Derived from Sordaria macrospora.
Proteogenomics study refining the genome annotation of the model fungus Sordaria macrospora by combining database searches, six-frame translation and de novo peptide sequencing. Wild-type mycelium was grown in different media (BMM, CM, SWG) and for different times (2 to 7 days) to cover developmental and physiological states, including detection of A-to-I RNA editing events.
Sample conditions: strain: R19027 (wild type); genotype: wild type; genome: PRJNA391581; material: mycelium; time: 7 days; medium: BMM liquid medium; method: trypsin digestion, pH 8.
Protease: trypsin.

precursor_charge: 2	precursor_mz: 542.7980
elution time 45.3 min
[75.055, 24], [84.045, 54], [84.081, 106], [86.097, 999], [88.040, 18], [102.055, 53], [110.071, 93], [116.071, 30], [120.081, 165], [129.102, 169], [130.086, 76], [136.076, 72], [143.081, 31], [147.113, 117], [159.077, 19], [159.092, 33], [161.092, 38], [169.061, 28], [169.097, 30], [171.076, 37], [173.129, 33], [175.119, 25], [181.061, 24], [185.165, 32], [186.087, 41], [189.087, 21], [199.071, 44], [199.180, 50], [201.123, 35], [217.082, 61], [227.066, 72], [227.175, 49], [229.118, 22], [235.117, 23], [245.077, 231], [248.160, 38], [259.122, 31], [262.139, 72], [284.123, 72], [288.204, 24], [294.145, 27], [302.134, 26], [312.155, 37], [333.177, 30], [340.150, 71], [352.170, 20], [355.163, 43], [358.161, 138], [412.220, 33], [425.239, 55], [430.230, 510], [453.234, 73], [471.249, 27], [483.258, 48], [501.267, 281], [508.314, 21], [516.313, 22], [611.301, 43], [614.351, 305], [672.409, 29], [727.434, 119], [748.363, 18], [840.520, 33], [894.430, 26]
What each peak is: {"y1": 147.11, "y2": 262.14, "y3": 333.18, "y4": 430.23, "y5": 501.27, "y6": 614.35, "y7": 727.43, "y8": 840.52, "b2": 245.08, "b3": 358.16, "b4": 471.25, "y1-H2O": 129.10, "y1-NH3": 130.09, "y4-H2O": 412.22, "y5-H2O": 483.26, "b2-H2O": 227.07, "b3-H2O": 340.15, "b4-H2O": 453.23, "a1": 102.06, "a2": 217.08, "int(AP)": 169.10, "int(LL-CO)": 199.18, "int(DL-CO)": 201.12, "int(LL)": 227.18, "int(DL)": 229.12, "int(PAD)": 284.12, "int(APAD)": 355.16, "Imm-E-H2O": 84.05, "Imm-K-NH3": 84.08, "Imm-L/I": 86.10, "Imm-D": 88.04}
Sequence: EDLLLAPADK
Confidence in the match: high
Precursor error: +0.2 ppm; Cleavages seen: 8 of 9; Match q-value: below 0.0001; Source protein: Peptidase A1 domain-containing protein (SMACR_07843, A0A8S8ZLD4); Species: Sordaria macrospora; Order taken from the database: E1-D2